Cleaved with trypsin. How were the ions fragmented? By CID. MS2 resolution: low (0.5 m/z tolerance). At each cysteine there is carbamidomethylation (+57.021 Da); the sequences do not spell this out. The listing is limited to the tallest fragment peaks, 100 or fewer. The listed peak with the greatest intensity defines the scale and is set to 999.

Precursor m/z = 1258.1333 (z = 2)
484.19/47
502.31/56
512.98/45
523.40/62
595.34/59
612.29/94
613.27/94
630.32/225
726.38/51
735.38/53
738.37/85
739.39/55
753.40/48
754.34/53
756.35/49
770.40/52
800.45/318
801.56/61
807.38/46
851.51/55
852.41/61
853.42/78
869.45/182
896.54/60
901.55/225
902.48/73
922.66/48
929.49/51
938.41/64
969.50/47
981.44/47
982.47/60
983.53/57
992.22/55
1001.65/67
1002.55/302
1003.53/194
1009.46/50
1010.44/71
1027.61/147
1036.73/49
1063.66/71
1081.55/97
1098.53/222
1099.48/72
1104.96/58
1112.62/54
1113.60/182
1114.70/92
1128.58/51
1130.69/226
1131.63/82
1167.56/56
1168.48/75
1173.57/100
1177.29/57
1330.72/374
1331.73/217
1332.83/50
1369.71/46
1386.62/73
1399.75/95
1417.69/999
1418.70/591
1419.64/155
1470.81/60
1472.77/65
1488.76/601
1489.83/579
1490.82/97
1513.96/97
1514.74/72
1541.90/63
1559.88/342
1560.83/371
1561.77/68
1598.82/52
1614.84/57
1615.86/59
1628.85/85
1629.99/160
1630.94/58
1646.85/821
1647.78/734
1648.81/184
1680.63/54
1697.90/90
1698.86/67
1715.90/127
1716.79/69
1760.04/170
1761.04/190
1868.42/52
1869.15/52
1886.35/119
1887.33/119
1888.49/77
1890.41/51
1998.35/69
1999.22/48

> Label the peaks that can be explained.
502.31 y4, 630.32 y5 +Q, 800.45 y7 +GI, 901.55 y8 +T, 1002.55 y9 +T, 1130.69 y10 +Q, 1330.72 y12 +AE, 1417.69 y13 +S, 1488.76 y14 +A, 1559.88 y15 +A, 1646.85 y16 +S, 1760.04 y17 +I, 1173.57 y22^2, 756.35 b7, 869.45 b8 +I, 1027.61 b10 +SA, 1098.53 b11 +A, 1614.84 b16, 1715.90 b17 +T, 612.29 y5-H2O, 613.27 y5-NH3, 726.38 y6-NH3, 1112.62 y10-H2O, 1113.60 y10-NH3, 1399.75 y13-H2O, 1470.81 y14-H2O, 1541.90 y15-H2O, 1628.85 y16-H2O, 738.37 b7-H2O, 851.51 b8-H2O, 852.41 b8-NH3, 938.41 b9-H2O, 1009.46 b10-H2O, 1010.44 b10-NH3, 1081.55 b11-NH3, 1167.56 b12-H2O, 1168.48 b12-NH3, 1697.90 b17-H2O, 801.56 y7 M+1, 902.48 y8 M+1, 1003.53 y9 M+1, 1099.48 b11 M+1, 1114.70 y10-NH3 M+1, 1131.63 y10 M+1, 1331.73 y12 M+1, 1418.70 y13 M+1, 1489.83 y14 M+1, 1560.83 y15 M+1, 1615.86 b16 M+1, 1647.78 y16 M+1, 1716.79 b17 M+1, 1761.04 y17 M+1

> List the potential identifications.
* VADLNNEISAASAEQTTGIQQINK: near certain, 99%

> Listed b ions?
b7, b8, b10, b11, b16 and b17.

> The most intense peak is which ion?
That peak, m/z 1417.69, is y13: the last 13 residues (SAEQTTGIQQINK), charge 1+.

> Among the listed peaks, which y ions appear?
y4, y5, y7, y8, y9, y10, y12, y13, y14, y15, y16, y17 and y22.

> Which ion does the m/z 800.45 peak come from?
The identity of the m/z 800.45 peak is y7: the last 7 residues (GIQQINK), charge 1+.